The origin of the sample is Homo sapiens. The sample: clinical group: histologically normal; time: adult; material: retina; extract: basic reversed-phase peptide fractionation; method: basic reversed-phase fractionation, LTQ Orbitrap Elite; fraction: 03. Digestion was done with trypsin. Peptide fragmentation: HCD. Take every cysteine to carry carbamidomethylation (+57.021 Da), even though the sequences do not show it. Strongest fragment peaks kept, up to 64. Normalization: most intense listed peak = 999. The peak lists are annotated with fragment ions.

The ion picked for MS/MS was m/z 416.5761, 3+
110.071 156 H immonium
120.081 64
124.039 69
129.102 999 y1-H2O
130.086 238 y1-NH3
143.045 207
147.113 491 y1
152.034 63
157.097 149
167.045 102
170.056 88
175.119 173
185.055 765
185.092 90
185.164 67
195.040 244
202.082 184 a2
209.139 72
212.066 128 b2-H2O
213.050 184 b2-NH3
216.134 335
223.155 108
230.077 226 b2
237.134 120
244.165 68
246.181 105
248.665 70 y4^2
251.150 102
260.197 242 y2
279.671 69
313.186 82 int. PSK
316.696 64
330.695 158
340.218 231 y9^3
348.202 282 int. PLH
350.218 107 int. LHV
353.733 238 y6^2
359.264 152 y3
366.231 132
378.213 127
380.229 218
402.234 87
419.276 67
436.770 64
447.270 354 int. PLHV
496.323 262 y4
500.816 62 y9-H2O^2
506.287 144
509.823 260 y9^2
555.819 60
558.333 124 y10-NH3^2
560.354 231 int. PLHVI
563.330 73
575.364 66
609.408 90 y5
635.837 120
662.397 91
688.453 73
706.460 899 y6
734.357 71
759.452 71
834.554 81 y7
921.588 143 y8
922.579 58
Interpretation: N(+0.98)NPSKPLHVIK
Reliability: fair, 70%
Not ruled out: NN(+0.98)PSKPLHVIK, speculative, 25%
Source protein: WD repeat-containing protein 1 (WDR1, O75083) | Location: 307-317 | Organism: Homo sapiens | Measured neutral mass: 1246.706 Da